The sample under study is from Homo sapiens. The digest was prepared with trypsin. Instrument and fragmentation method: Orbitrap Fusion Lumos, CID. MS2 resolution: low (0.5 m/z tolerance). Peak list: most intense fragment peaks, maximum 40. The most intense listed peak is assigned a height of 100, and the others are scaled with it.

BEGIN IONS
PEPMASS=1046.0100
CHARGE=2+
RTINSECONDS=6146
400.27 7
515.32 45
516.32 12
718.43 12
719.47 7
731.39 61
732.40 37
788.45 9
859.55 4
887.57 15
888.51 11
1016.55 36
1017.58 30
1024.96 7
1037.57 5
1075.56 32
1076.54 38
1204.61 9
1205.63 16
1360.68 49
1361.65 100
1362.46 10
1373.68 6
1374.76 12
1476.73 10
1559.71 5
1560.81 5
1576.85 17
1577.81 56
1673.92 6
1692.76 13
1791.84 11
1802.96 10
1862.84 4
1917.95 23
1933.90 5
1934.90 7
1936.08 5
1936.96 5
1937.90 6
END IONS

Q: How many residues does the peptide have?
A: It contains 17 residues.

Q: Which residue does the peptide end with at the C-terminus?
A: Arginine, written R.

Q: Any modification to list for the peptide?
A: The answer is yes: a TMT 6/10/11-plex tag on the N-terminus.

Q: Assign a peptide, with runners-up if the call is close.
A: {"(tmt)-AVDTDGVEPMESVLEDR": "99%"}

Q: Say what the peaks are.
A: 718.43: y6, 1075.56: y9, 1204.61: y10, 1360.68: y12, 1576.85: y14, 400.27: b2, 515.32: b3, 731.39: b5, 788.45: b6, 887.57: b7, 1016.55: b8, 1373.68: b11, 1673.92: y15-H2O, 859.55: a7, 516.32: b3 iso1, 732.40: b5 iso1, 1017.58: b8 iso1

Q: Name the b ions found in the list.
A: b2, b3, b5, b6, b7, b8 and b11.

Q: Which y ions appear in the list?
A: y6, y9, y10, y12 and y14.

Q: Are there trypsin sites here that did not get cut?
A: Missed sites: 0.

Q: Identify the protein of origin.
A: Glutamyl-tRNA(Gln) amidotransferase subunit C, mitochondrial (GATC, O43716), residues 69 to 85.